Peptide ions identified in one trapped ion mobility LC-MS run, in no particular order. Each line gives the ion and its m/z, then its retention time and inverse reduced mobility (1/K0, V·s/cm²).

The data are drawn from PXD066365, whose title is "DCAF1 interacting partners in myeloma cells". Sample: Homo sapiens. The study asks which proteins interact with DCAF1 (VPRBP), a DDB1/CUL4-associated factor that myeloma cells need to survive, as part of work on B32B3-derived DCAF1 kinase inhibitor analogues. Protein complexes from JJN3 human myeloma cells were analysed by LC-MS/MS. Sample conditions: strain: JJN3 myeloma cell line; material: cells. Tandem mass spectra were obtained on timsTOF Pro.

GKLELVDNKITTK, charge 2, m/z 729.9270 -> 1/K0 0.992, RT 45.2 min
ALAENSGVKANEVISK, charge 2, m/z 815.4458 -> 1/K0 1.056, RT 44.9 min
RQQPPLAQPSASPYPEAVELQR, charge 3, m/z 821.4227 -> 1/K0 0.934, RT 70.4 min
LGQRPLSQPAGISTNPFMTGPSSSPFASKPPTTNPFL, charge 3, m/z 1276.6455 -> 1/K0 1.121, RT 101.7 min
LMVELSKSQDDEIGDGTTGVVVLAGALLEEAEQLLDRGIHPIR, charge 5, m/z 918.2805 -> 1/K0 1.064, RT 118.9 min
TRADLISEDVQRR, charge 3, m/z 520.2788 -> 1/K0 0.814, RT 41.0 min
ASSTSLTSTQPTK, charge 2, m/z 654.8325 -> 1/K0 0.911, RT 33.6 min
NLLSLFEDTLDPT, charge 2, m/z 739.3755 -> 1/K0 0.986, RT 117.6 min
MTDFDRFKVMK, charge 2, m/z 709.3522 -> 1/K0 0.969, RT 58.9 min
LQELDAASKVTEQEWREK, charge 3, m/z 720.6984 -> 1/K0 0.954, RT 67.9 min
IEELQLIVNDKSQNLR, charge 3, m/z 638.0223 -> 1/K0 0.868, RT 76.9 min
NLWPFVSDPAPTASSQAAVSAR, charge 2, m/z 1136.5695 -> 1/K0 1.232, RT 96.0 min
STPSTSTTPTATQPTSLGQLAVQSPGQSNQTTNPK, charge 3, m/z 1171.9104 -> 1/K0 1.107, RT 73.5 min
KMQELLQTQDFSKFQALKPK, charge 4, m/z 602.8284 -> 1/K0 0.843, RT 78.3 min
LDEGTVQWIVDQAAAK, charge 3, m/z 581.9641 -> 1/K0 0.845, RT 98.4 min
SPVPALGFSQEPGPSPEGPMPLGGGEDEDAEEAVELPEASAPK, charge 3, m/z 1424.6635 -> 1/K0 1.181, RT 102.5 min
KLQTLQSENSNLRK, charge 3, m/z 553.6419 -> 1/K0 0.812, RT 33.4 min
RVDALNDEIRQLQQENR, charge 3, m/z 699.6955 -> 1/K0 0.925, RT 67.9 min
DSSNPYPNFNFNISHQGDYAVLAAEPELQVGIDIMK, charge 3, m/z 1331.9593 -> 1/K0 1.178, RT 111.7 min
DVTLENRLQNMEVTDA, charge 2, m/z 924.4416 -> 1/K0 1.087, RT 87.8 min
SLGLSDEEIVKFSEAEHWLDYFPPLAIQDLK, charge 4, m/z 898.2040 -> 1/K0 1.086, RT 114.9 min
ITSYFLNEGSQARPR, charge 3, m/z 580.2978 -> 1/K0 0.853, RT 58.5 min
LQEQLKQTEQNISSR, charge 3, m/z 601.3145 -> 1/K0 0.825, RT 47.1 min
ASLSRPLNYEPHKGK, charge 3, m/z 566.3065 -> 1/K0 0.834, RT 34.6 min
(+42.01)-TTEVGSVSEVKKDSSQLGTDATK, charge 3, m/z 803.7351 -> 1/K0 0.978, RT 64.8 min